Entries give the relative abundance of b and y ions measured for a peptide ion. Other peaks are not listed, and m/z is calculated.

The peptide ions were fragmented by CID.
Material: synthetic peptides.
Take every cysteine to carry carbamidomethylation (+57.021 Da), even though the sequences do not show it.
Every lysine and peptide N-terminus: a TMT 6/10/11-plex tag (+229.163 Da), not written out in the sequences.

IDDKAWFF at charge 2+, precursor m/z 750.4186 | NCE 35
313.15	2	y2
343.25	4	b1
458.28	25	b2
465.79	11	b4^2
501.31	25	b5^2
570.27	1	y4
573.31	62	b3
579.30	2	y7^2
594.34	88	b6^2
667.88	100	b7^2
927.53	53	y5
930.57	3	b4
1001.60	6	b5
1042.56	23	y6
1157.58	13	y7
1187.68	3	b6

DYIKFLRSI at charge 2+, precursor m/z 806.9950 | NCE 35
345.20	9	b1
375.24	2	y3
488.32	2	y4
489.80	2	b4^2
496.83	2	y6^2
508.26	5	b2
553.37	1	y7^2
563.34	4	b5^2
619.88	9	b6^2
621.34	5	b3
635.39	100	y5
697.93	20	b7^2
741.45	18	b8^2
978.60	4	b4
992.65	6	y6
1105.73	3	y7
1125.67	3	b5
1238.75	3	b6
1268.79	8	y8

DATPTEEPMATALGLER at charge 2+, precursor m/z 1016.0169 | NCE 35
345.20	26	b1
415.74	2	y8^2
416.23	27	b2
417.25	3	y3
474.27	7	y4
517.28	52	b3
587.35	4	y5
594.31	2	y11^2
658.39	6	y6
715.38	6	b5
759.44	8	y7
830.47	7	y8
843.92	2	y16^2
844.42	29	b6
961.51	3	y9
973.47	58	b7
1058.57	89	y10
1070.52	2	b8
1187.61	35	y11
1201.56	6	b9
1272.60	6	b10
1316.65	9	y12
1373.65	4	b11
1417.70	6	y13
1444.68	3	b12
1514.75	100	y14
1557.77	6	b13
1614.79	1	b14
1615.80	14	y15
1686.84	17	y16
1727.87	2	b15
1856.91	7	b16

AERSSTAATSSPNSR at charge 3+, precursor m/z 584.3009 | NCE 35
175.12	8	y1
237.13	3	y4^2
262.15	5	y2
280.64	5	y5^2
293.68	17	b3^2
301.21	9	b1
337.20	8	b4^2
376.19	6	y3
380.71	8	b5^2
410.20	2	y8^2
430.25	25	b2
431.24	23	b6^2
445.72	3	y9^2
466.75	41	b7^2
473.25	47	y4
496.24	3	y10^2
502.27	45	b8^2
539.76	14	y11^2
552.80	75	b9^2
560.28	53	y5
596.31	38	b10^2
639.83	100	b11^2
647.31	64	y6
661.33	39	y13^2
673.38	5	b4
688.35	5	b12^2
725.85	11	y14^2
745.38	75	b13^2
748.36	66	y7
760.42	3	b5
788.89	56	b14^2
819.40	47	y8
861.46	3	b6
890.43	20	y9
932.50	5	b7
991.48	9	y10
1003.54	6	b8
1078.51	8	y11
1165.54	9	y12
1278.65	6	b11